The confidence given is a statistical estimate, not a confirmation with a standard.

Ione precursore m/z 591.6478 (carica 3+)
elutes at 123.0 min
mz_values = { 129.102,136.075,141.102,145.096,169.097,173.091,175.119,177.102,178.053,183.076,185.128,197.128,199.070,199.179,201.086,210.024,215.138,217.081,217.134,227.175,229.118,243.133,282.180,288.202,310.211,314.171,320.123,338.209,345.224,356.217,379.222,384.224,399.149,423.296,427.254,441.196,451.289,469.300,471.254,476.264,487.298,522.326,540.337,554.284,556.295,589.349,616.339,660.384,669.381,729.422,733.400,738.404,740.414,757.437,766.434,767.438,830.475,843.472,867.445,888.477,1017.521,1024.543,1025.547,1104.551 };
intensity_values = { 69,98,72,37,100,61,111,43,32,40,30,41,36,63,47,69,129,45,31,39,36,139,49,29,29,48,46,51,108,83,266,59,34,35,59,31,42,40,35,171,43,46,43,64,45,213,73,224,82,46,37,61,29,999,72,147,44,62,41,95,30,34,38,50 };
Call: ELIIAESEMPALMGLR
Certainty: 99%
Modifications: none | Error: +0.2 ppm | Explained intensity: 72% | Bonds covered: 14 of 15 | Organism: Pseudomonas aeruginosa
Peaks accounted for: 175.119 y1, 288.202 y2, 345.224 y3, 476.264 y4, 589.349 y5, 660.384 y6, 757.437 y7, 379.222 y7^2+, 888.477 y8, 1017.521 y9, 1104.551 y10, 243.133 b2, 356.217 b3, 469.300 b4, 540.337 b5, 669.381 b6, 740.414 y7-NH3, 338.209 b3-H2O, 451.289 b4-H2O, 522.326 b5-H2O, 738.404 b7-H2O, 867.445 b8-H2O, 215.138 a2, 141.102 internal PA-CO, 169.097 internal PA, 173.091 internal AE-CO, 183.076 internal AE-H2O, 185.128 internal IA, 199.070 internal ES-H2O, 199.179 internal LI-CO, 201.086 internal AE, 217.081 internal ES, 227.175 internal LI, 282.180 internal PAL, 314.171 internal IAE, 427.254 internal IIAE

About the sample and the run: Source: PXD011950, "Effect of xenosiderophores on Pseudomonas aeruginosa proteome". Sample source (organism): Pseudomonas aeruginosa PAO1. Sample details: strain: PAO1; material: cell lysate; medium: iron-starvation medium. The digest was prepared with trypsin. The mass spectrometer used for acquisition was Q Exactive.